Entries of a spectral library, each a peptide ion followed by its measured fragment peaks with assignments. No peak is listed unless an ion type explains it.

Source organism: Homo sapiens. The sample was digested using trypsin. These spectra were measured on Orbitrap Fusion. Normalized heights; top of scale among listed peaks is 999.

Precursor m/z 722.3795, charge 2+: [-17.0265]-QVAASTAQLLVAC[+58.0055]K
129.1026|100 "y1-H2O"
130.0879|77 "y1-NH3"
143.0808|79 "internal AA"
147.1124|124 "y1"
254.1494|187 "a3"
282.1457|999 "b3"
308.1271|221 "y2"
325.1859|252 "a4"
353.1829|444 "b4"
379.1659|573 "y3"
440.2160|179 "b5"
478.2368|414 "y4"
523.2573|132 "b6-H2O"
591.3221|308 "y5"
594.2979|155 "b7-H2O"
704.4026|246 "y6"
832.4666|229 "y7"
853.4411|153 "b9"
903.5021|451 "y8"
1004.5469|347 "y9"
1091.5848|495 "y10"
Chance of being right: 99%

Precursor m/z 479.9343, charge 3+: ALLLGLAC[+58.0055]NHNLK
110.0714|334 "immonium H"
129.1025|230 "y1-H2O"
130.0865|438 "y1-NH3"
147.1132|185 "y1"
157.1341|999 "a2"
185.1292|605 "b2"
284.1991|172 "internal LLG"
298.2144|119 "b3"
429.2041|149 "y7^2+"
485.7461|180 "y8^2+"
514.2604|343 "y9^2+"
570.8034|173 "y10^2+"
625.3528|148 "y5"
786.3714|244 "y6"
857.4076|434 "y7"
1027.5167|344 "y9"
Chance of being right: 99%

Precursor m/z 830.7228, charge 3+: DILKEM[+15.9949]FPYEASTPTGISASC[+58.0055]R
120.0806|32 "immonium F"
171.1127|38 "internal GI"
175.1189|23 "y1"
199.1080|52 "internal TP"
199.1807|74 "internal IL-CO"
201.1236|219 "a2"
227.1755|43 "internal IL"
229.1186|128 "b2"
233.1286|90 "internal PY-CO"
256.1296|25 "internal PTG"
261.1242|64 "internal PY"
342.2067|36 "b3"
357.1786|22 "internal ASTP"
390.1677|129 "internal PYE"
423.1674|33 "y3"
461.2058|84 "internal PYEA"
475.2268|233 "y9^2+"
494.2049|44 "y4"
495.7549|61 "b8^2+"
516.7448|38 "y10-H2O^2+"
525.7521|30 "y10^2+"
552.2535|73 "internal KEM[+15.9949]F"
577.2893|36 "b9^2+"
581.2385|220 "y5"
599.3425|27 "b5"
641.8072|47 "b10^2+"
694.3246|50 "y6"
746.3811|68 "b6"
751.3450|211 "y7"
852.3939|153 "y8"
865.4497|32 "a7"
875.4395|23 "b7-H2O"
893.4490|257 "b7"
931.4383|60 "y9-H2O"
949.4462|999 "y9"
1050.4929|93 "y10"
1137.5271|95 "y11"
1153.5677|39 "b9"
1208.5626|44 "y12"
Chance of being right: 99%

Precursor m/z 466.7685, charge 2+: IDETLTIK
129.1022|592 "y1-H2O"
130.0860|246 "y1-NH3"
147.1127|431 "y1"
201.1236|736 "a2"
229.1187|282 "b2"
260.1971|159 "y2"
328.1144|108 "internal DET-H2O"
346.1270|161 "internal DET"
361.2462|248 "y3"
575.3779|162 "y5"
686.4072|145 "y6-H2O"
704.4225|408 "y6"
801.4348|102 "y7-H2O"
819.4507|999 "y7"
Chance of being right: 99%